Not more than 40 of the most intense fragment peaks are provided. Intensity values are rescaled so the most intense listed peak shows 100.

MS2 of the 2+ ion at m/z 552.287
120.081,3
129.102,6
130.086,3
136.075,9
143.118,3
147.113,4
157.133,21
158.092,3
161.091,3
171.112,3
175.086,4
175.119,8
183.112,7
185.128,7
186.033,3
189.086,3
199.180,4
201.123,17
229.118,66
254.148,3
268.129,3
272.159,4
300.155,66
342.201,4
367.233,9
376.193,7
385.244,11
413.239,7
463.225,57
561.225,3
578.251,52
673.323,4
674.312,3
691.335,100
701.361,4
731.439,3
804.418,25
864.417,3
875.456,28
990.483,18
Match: LDAILDSGSGR
How sure: 0.99
Could also be: nothing close
Modified residues: none; Bond coverage: 8 of 10; Specificity: one end was not made by the enzyme
Fragment assignments: 175.119 y1 +R; 376.193 y4 +GSG; 463.225 y5 +S; 578.251 y6 +D; 691.335 y7 +L; 804.418 y8 +I; 875.456 y9 +A; 990.483 y10 +D; 229.118 b2 +LD; 300.155 b3 +A; 413.239 b4 +I; 158.092 y1-17; 561.225 y6-17; 673.323 y7-18; 674.312 y7-17; 201.123 a2; 272.159 a3; 385.244 a4; 157.133 internal AI-28; 185.128 internal AI; 342.201 internal ILD

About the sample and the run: Sample: Marchantia polymorpha. enzyme=trypsin. Acquired on Orbitrap Exploris 480 with HCD.